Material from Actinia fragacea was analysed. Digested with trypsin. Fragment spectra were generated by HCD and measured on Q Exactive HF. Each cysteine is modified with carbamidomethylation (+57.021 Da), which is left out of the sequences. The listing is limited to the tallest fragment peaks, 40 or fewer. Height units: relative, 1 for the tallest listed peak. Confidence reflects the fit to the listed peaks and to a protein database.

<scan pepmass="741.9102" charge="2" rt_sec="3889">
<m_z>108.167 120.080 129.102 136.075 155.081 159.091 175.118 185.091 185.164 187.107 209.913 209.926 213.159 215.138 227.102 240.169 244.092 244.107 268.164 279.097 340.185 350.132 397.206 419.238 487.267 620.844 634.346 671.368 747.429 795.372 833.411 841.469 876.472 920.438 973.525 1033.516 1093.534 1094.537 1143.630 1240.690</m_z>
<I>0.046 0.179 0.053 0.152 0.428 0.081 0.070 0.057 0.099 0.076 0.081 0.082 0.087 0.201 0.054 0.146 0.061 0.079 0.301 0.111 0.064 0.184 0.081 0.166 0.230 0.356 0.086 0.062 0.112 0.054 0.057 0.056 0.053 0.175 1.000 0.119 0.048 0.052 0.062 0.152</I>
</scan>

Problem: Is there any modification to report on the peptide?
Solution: Nope.

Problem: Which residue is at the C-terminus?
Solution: Arginine [R].

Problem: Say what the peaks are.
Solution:
y1 175.12
y6 634.35
y7 747.43
y8 876.47
y9 973.53
y9²⁺ 487.27
y11 1143.63
y12 1240.69
y12²⁺ 620.84
b3 340.19
b4 397.21
a2 215.14
int(PG) 155.08
int(PE) 227.10
int(IPG) 268.16

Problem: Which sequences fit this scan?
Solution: EIPGLPELTTIGSR - 99%

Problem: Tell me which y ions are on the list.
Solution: y1, y6, y7, y8, y9, y11 and y12.

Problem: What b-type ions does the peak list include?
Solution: b3 and b4.

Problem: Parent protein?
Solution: beta-N-acetylhexosaminidase (LOC116300351, A0A6P8IF06, Actinia tenebrosa), residues 381 to 394.

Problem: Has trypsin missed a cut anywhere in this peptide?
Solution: Count: 0.